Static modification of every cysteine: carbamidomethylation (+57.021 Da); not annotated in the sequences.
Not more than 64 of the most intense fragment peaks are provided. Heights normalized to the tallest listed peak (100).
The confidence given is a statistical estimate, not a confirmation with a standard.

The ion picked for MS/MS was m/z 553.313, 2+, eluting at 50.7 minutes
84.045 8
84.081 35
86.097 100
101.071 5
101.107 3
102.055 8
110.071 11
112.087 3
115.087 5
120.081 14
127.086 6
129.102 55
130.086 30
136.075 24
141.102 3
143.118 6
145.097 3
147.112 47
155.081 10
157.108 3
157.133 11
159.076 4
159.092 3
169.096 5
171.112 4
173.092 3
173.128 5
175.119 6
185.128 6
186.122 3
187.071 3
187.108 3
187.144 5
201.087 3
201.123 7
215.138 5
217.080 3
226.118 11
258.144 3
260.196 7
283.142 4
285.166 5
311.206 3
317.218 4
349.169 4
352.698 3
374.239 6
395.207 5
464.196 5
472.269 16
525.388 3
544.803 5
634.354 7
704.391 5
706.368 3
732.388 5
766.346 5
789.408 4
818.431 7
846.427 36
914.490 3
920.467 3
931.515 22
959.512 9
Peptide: RAIM[Oxidation]PFGGLK, unlikely, 30%; or RAIMP[Oxidation]FGGLK, unlikely, 25%; or another sequence or form, possible, 45%
Observed mass: 1104.611 Da
Fragment assignments for the first candidate: 86.097 Imm-L/I; 129.102 y1-H2O; 147.112 y1; 846.427 b8; 84.081 Imm-K-NH3; 130.086 y1-NH3; 931.515 a9; 120.081 Imm-F; 157.133 int. AI-CO; 959.512 b9; 260.196 y2; 818.431 a8; 185.128 int. AI; 374.239 y4; 143.118 int. GL-CO; 395.207 b7²⁺; 704.391 a6; 732.388 b6; 544.803 parent-NH3²⁺; 789.408 b7; 171.112 int. GL; 317.218 y3; 112.087 Imm-R-NH3; 101.107 Imm-K

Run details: The digestion used trypsin. Fragment spectra were generated by HCD and measured on Q Exactive Plus.